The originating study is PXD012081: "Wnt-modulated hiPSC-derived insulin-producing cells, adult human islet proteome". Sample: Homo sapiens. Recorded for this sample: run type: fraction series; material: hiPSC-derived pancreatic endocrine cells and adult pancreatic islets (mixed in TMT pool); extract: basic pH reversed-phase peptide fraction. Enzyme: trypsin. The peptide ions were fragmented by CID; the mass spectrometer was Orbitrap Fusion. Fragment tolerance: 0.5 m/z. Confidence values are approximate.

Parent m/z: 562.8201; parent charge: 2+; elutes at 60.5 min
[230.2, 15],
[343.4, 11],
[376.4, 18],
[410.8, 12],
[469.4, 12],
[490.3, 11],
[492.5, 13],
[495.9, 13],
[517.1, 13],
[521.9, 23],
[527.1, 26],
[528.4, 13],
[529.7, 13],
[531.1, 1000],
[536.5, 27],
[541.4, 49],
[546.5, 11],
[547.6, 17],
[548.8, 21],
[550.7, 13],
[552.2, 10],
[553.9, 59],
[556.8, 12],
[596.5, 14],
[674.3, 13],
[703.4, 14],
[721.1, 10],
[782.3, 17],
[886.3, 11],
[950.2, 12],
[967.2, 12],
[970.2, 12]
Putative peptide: [TMT6plex]-LFLAM[Oxidation]ER
Confidence: 90%
Competing matches: n/a
PTMs: a TMT 6/10/11-plex tag on the N-terminus and oxidation on M5 | Theoretical neutral mass: 1123.6263 Da | Mass error: -0.5 ppm | Share of listed intensity explained: 2% | Backbone bonds with an ion: 1 of 6 | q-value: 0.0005
Explained peaks: 521.9: y4